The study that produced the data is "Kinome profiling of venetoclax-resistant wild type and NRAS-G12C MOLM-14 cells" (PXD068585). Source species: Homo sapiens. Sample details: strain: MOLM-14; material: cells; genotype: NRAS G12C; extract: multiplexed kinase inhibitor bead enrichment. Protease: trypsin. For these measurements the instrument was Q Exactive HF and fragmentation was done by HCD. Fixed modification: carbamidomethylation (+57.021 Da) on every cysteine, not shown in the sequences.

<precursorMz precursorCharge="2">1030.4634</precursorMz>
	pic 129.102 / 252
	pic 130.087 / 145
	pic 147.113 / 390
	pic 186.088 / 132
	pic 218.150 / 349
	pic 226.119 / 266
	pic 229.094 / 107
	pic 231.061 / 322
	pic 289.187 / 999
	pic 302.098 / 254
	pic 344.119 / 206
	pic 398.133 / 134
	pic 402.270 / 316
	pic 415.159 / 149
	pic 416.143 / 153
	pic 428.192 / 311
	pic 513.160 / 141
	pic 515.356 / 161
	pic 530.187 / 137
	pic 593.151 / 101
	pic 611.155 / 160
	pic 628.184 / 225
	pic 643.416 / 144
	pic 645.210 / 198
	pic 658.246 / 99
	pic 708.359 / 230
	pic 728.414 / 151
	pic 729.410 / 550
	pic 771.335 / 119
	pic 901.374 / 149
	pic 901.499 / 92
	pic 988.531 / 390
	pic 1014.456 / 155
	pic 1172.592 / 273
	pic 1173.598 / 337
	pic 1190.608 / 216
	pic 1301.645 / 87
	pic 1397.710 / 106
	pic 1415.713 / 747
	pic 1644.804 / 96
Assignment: DDANNDPQW[Oxidation]SEEQLIAAK
Probability correct: 90%
Also possible: -
Chemical formula: C86H130N24O35; Calculated mass: 2058.9130 Da; Error: -0.4 ppm; Share of listed intensity explained: 84%; Bonds covered: 14 of 17; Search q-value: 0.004; Source protein: Bifunctional phosphoribosylaminoimidazole carboxylase/phosphoribosylaminoimidazole succinocarboxamide synthetase (PAICS, P22234); Position in protein: 132-149; Taxon: Homo sapiens; Order not fixed by the main ion series: P7-Q8
Ions assigned:
129.102: y(1)-18
130.087: y(1)-17
147.113: y(1)
186.088: internal AN
218.150: y(2)
226.119: internal PQ
229.094: internal NN
231.061: b(2)
289.187: y(3)
302.098: b(3)
344.119: internal NND
398.133: b(4)-18
402.270: y(4)
415.159: internal DANN
416.143: b(4)
428.192: internal PQW[Oxidation]
513.160: b(5)-17
515.356: y(5)
530.187: b(5)
628.184: b(6)-17
643.416: y(6)
645.210: b(6)
708.359: y(12)^2+
901.499: y(8)
988.531: y(9)
1172.592: y(10)-18
1173.598: y(10)-18 13C
1190.608: y(10)
1301.645: y(11)-17
1397.710: y(12)-18
1415.713: y(12)
1644.804: y(14)